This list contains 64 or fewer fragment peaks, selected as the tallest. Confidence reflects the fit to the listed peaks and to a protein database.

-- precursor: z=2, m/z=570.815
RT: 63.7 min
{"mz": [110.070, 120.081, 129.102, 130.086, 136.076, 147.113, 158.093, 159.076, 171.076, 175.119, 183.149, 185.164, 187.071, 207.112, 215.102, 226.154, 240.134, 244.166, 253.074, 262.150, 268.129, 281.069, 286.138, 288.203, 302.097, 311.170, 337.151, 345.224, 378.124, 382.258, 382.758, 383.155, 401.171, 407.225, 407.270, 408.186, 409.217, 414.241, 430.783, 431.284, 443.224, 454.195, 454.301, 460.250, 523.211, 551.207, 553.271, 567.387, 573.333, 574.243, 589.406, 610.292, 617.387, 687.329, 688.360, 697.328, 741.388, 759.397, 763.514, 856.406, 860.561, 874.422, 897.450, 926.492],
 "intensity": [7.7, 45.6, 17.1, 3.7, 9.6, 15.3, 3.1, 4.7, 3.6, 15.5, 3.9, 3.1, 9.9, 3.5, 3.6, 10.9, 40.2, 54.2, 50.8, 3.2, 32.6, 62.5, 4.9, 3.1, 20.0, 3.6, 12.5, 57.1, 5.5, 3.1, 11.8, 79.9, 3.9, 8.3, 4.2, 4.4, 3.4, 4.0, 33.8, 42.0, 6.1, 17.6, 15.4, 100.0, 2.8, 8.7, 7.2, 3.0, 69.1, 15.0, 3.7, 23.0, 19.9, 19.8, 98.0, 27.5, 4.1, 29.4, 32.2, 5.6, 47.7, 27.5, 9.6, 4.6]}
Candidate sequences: {"C[Pyro-carbamidomethyl]HPPVLPLPK": 0.75, "none of these": 0.25}
Annotated peaks:
b(2): 281.069
y(2): 244.166
a(2): 253.074
y(8): 860.561
y(8)++: 430.783
y(7): 763.514
b(6): 687.329
y(1)-H2O: 129.102
y(4): 454.301
y(1): 147.113
b(5): 574.243
y(2)-H2O: 226.154
imm(H): 110.070
b(3): 378.124
y(1)-NH3: 130.086
y(7)++: 382.258
y(5): 567.387

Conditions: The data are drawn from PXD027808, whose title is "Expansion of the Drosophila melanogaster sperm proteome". organism=Drosophila melanogaster. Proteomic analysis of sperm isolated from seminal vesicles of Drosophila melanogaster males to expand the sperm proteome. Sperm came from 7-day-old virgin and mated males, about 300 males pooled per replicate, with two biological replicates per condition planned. The sample: strain: w1118; material: sperm from seminal vesicles; time: 7 days old; medium: cornmeal medium. Proteolytic enzyme: trypsin. Source instrument: Q Exactive.